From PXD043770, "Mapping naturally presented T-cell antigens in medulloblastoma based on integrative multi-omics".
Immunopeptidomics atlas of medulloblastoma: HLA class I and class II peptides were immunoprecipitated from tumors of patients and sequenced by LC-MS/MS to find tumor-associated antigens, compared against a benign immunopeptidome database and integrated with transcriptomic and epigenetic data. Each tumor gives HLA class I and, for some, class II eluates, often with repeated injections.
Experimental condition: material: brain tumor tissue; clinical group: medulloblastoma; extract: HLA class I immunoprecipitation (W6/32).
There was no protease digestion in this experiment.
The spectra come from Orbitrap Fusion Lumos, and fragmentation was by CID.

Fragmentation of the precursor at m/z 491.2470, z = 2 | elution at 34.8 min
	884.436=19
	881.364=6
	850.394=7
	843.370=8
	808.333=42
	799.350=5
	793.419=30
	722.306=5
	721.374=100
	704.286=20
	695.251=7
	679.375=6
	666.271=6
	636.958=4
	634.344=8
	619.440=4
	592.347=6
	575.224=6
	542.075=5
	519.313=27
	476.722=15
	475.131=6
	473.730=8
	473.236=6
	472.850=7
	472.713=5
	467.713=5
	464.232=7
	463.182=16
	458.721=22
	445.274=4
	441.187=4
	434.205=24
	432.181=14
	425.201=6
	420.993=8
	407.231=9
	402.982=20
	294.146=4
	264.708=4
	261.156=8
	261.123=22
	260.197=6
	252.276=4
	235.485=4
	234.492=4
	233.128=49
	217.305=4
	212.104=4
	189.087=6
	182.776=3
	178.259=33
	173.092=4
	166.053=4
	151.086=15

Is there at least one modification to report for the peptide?
No reportable modification.

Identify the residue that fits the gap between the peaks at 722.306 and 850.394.
The two peaks differ by 128.088; this matches lysine (K), residue mass 128.095.

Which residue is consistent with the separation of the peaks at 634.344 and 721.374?
Delta = 87.030; match: serine (S) (residue mass 87.032).

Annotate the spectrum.
* 260.197 = y2 +KL
* 519.313 = y5 +STA
* 634.344 = y6 +D
* 721.374 = y7 +S
* 884.436 = y8 +Y
* 261.123 = b2 +PY
* 463.182 = b4 +SD
* 722.306 = b7 +STA
* 850.394 = b8 +K
* 434.205 = y8-NH3++
* 704.286 = b7-H2O
* 233.128 = a2
* 173.092 = TA internal
* 189.087 = ST internal

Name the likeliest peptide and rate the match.
PYSDSTAKL
Confidence: 0.99

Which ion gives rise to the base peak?
m/z 721.374 is labelled y7, which refers to the last 7 residues (SDSTAKL), charge 1+.

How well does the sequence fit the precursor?
theoretical_mz=491.2480; error=-2.1 ppm.